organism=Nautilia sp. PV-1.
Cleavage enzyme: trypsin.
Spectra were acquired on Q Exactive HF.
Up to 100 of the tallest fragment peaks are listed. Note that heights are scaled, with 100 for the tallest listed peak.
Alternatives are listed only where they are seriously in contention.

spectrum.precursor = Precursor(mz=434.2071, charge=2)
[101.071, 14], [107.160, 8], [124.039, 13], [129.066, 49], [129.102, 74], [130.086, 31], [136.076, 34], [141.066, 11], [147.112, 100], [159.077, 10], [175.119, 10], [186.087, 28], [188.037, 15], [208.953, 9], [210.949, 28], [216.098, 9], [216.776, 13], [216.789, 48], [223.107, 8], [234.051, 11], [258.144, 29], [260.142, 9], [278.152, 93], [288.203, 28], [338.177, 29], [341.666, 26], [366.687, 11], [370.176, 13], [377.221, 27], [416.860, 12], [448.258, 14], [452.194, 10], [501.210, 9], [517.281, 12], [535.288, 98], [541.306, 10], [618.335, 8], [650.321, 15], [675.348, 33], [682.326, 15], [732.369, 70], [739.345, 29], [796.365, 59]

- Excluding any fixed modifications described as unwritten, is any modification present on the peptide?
  Yes, list oxidation on M4.

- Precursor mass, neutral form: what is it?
  866.400 Da, which is the difference m/z − 1.00728 multiplied by 2.

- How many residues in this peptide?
  Residue count: 9.

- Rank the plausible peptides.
  1. AGGM(ox)SAVMK	0.99

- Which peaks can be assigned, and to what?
  101.071 -> a(2), 129.066 -> b(2), 129.102 -> y(1)-H2O, 130.086 -> y(1)-NH3, 141.066 -> int(SA-H2O), 147.112 -> y(1), 159.077 -> int(SA), 186.087 -> b(3), 258.144 -> int(SAV), 260.142 -> y(2)-H2O, 278.152 -> y(2), 338.177 -> y(7)-CH4SO^2, 341.666 -> y(6)^2, 370.176 -> y(7)^2, 377.221 -> y(3), 448.258 -> y(4), 517.281 -> y(5)-H2O, 535.288 -> y(5), 675.348 -> y(7)-CH4SO, 682.326 -> y(6), 732.369 -> y(8)-CH4SO, 739.345 -> y(7), 796.365 -> y(8)

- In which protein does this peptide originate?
  Dihydroxy-acid dehydratase (ilvD, B9L6Y0, Nautilia profundicola), residues 324 to 332.

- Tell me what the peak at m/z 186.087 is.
  The ion observed at m/z 186.087 is b(3). It represents the first 3 residues (AGG), charge 1+.